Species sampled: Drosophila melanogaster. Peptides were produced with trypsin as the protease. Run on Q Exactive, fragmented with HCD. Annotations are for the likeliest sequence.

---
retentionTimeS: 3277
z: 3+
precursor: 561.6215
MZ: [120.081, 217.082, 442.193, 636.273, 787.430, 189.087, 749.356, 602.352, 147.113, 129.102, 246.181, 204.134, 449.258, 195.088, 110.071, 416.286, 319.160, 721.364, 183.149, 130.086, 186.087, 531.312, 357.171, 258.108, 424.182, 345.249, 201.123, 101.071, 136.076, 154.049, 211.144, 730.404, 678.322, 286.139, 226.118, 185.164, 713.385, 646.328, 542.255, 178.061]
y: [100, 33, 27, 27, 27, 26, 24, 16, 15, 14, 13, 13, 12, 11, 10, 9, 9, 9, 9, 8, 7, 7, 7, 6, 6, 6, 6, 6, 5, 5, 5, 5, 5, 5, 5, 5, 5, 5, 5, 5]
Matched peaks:
ion	m/z
y1 +K	147.113
y2 +V	246.181
y3 +V	345.249
y4 +A	416.286
y5 +D	531.312
y6 +A	602.352
y7 +Q	730.404
y8 +G	787.430
b2 +GH	195.088
b7	636.273
b8 +L	749.356
y1-H2O	129.102
y1-NH3	130.086
y7-NH3	713.385
a8	721.364
internal GQ	186.087
internal TD-CO	189.087
internal TD	217.082
internal PGA	226.118
internal ADA	258.108
internal DAV	286.139
internal PGATD	442.193
Q immonium	101.071
H immonium	110.071
F immonium	120.081
Rank 1: GHPGATDLFGQADAVVK (confidence 99%)
Mods: none; Formula: C74H115N21O24; Calculated monoisotopic mass: 1681.8424 Da; Error: +0.2 ppm; Intensity explained: 81%; Bonds covered: 11 of 16; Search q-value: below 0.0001; Protein match: Coatomer subunit alpha (alphaCOP, O77285); Organism: Drosophila melanogaster; Observed mass: 1681.843 Da; Residues the ladder does not order: G1-H2, P3-D7